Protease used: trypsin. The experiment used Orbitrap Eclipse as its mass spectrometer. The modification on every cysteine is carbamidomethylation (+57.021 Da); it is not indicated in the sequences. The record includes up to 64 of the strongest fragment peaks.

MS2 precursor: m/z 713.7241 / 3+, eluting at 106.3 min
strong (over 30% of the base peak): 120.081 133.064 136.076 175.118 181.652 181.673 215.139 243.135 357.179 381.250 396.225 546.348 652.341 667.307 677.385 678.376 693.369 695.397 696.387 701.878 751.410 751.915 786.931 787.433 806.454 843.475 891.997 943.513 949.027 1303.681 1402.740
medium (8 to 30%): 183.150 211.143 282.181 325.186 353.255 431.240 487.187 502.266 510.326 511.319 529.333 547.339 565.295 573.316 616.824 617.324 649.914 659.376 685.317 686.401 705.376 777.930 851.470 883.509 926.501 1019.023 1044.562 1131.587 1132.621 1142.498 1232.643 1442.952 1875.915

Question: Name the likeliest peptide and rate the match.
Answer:
#1 IENPLAVVATSTHLGAATAFR (near certain)

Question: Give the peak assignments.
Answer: 175.118: y1, 693.369: y7, 806.454: y8, 943.513: y9, 1044.562: y10, 1131.587: y11, 1232.643: y12, 616.824: y12++, 1303.681: y13, 652.341: y13++, 1402.740: y14, 701.878: y14++, 751.410: y15++, 786.931: y16++, 843.475: y17++, 891.997: y18++, 949.027: y19++, 243.135: b2, 357.179: b3, 777.930: y16-H2O++, 215.139: a2, 183.150: internal PL-CO, 211.143: internal PL, 282.181: internal PLA, 325.186: internal NPL, 381.250: internal PLAV, 396.225: internal NPLA, 120.081: imm(F), 617.324: y12++ M+1, 751.915: y15++ M+1, 787.433: y16++ M+1

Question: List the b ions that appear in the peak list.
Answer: b2 and b3.